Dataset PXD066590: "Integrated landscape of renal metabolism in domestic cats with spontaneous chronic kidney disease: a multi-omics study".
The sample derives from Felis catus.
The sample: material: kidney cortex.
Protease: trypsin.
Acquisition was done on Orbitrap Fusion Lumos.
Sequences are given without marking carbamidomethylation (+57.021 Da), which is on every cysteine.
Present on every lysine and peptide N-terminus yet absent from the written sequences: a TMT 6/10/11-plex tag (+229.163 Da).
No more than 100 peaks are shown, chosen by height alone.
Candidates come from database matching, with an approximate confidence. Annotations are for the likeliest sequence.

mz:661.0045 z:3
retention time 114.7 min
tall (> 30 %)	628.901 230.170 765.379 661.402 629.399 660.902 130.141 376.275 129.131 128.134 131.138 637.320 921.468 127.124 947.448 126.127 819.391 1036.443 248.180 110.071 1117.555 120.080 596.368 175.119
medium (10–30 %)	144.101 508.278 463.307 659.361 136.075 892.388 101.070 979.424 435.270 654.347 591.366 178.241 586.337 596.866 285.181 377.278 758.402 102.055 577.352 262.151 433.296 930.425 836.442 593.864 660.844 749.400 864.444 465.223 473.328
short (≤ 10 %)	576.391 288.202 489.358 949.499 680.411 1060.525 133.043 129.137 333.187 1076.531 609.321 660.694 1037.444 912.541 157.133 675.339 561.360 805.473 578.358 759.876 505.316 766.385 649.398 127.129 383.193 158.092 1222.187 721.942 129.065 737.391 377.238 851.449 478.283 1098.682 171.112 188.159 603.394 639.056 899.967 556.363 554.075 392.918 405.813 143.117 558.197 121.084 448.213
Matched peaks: 175.119 -> y1; 288.202 -> y2; 435.270 -> y3; 659.361 -> y5; 819.391 -> y6; 947.448 -> y7; 1060.525 -> y8; 1117.555 -> y9; 377.238 -> b1; 508.278 -> b2; 637.320 -> b3; 765.379 -> b4; 864.444 -> b5; 921.468 -> b6; 158.092 -> y1-NH3; 930.425 -> y7-NH3; 465.223 -> y7-H2O^2; 609.321 -> a3; 101.070 -> imm Q; 102.055 -> imm E; 110.071 -> imm H; 120.080 -> imm F; 133.043 -> imm C(cam); 230.170 -> intact tag; 126.127 -> reporter; 127.124 -> reporter; 127.129 -> reporter; 128.134 -> reporter; 129.131 -> reporter; 129.137 -> reporter; 130.141 -> reporter; 131.138 -> reporter; 121.084 -> imm F iso1; 766.385 -> b4 iso1
Sequence: FMEQVGLQCSHFLR, probability 0.99
Molecular formula: C85[13C]4H138N23[15N]O23S2
Theoretical neutral mass: 1979.9913 Da
Mass error: +0.2 ppm
Cleavages seen: 12 of 13
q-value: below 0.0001
Precursor neutral mass: 1979.992 Da